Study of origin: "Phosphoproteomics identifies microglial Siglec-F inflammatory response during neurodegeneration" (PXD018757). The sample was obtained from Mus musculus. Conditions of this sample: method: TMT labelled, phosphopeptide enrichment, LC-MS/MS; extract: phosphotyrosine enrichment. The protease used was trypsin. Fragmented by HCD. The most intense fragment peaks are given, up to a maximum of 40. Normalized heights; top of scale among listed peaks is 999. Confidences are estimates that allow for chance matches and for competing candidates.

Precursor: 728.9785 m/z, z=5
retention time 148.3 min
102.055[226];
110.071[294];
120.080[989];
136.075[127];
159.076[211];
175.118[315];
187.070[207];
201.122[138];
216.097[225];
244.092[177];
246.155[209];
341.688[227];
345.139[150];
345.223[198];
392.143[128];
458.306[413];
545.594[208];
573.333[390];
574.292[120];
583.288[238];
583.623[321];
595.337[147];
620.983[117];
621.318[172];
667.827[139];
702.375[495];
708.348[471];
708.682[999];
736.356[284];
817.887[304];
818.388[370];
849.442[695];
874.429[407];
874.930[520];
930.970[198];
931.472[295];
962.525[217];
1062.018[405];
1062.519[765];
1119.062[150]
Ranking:
1. (tmt)-LHDSISEEGHHYLIFDLVTGGELFEDIVAR (90%)
Chemical formula: C162[13C]4H251N40[15N]O51
Monoisotopic mass: 3639.8412 Da
Matched intensity: 98%
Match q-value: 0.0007
Protein: Calcium/calmodulin-dependent protein kinase type II subunit alpha (Camk2a, P11798)
Location: 75-104
Species: Mus musculus
Measured neutral mass: 3639.856 Da
Order not shown by the fragments: L1-D3, I5-H10, F15-D16, L17-E22
Fragment matches:
| m/z | ion |
|---|---|
| 102.055 | immonium E |
| 110.071 | immonium H |
| 120.080 | immonium F |
| 136.075 | immonium Y |
| 159.076 | int TG |
| 175.118 | y1 |
| 187.070 | int EG |
| 201.122 | int SI |
| 216.097 | int TGG |
| 244.092 | int GGE |
| 246.155 | y2 |
| 341.688 | b4++ |
| 345.139 | int TGGE |
| 345.223 | y3 |
| 392.143 | int FED |
| 458.306 | y4 |
| 545.594 | b12+++ |
| 573.333 | y5 |
| 583.288 | b13+++ |
| 583.623 | b13+++ iso1 |
| 595.337 | b3 |
| 620.983 | b14+++ |
| 621.318 | b14+++ iso1 |
| 667.827 | b10++ |
| 702.375 | y6 |
| 708.348 | b16+++ |
| 708.682 | b16+++ iso1 |
| 736.356 | b11++ |
| 817.887 | b12++ |
| 818.388 | b12++ iso1 |
| 849.442 | y7 |
| 874.429 | b13++ |
| 874.930 | b13++ iso1 |
| 930.970 | b14++ |
| 931.472 | b23+++ |
| 962.525 | y8 |
| 1062.018 | b16++ |
| 1062.519 | b16++ iso1 |